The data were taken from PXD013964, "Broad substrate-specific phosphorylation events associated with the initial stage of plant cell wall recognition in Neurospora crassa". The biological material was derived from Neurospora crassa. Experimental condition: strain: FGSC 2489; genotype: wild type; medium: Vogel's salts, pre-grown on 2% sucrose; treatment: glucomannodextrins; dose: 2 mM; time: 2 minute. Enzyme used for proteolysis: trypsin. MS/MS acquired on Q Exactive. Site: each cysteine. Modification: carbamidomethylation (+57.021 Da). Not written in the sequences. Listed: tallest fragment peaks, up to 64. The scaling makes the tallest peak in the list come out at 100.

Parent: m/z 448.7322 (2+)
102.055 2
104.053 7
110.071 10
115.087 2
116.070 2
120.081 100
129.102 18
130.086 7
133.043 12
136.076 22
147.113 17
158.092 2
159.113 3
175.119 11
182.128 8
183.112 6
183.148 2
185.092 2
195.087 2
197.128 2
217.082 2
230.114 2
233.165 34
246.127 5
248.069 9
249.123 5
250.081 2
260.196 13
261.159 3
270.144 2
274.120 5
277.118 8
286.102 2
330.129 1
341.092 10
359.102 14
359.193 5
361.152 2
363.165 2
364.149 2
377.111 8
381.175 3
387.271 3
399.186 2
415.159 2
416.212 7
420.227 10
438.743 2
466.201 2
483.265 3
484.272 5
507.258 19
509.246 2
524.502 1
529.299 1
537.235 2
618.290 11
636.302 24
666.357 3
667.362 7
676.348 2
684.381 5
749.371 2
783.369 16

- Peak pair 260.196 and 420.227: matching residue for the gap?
  The spacing of 160.031 matches cysteine (C) with carbamidomethylation, whose residue mass is 160.031.

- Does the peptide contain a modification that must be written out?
  Modifications to report: none.

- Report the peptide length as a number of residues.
  7 residues.

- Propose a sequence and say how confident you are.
  LFESCLK (99%)

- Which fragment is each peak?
  E immonium at 102.055 | F immonium at 120.081 | y1-H2O+ at 129.102 | y1-NH3+ at 130.086 | C(cam) immonium at 133.043 | y1+ at 147.113 | internal ES at 217.082 | a2+ at 233.165 | internal CL-CO at 246.127 | internal SC at 248.069 | internal FE-CO at 249.123 | y2+ at 260.196 | b2+ at 261.159 | internal CL at 274.120 | internal FE at 277.118 | internal ESC-H2O at 359.102 | internal SCL at 361.152 | internal FES at 364.149 | internal ESC at 377.111 | y3+ at 420.227 | y4+ at 507.258 | y5-H2O+ at 618.290 | y5+ at 636.302 | y6+ at 783.369

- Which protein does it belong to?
  26S proteasome regulatory subunit RPN2 (rpn-2, Q7S0G3), residues 205 to 211.

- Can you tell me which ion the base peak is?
  The signal at m/z 120.081 is annotated F immonium: the immonium ion of phenylalanine.

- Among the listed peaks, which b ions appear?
  b2.

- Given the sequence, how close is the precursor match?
  The m/z should be 448.7309 in theory, so the error is +2.8 ppm.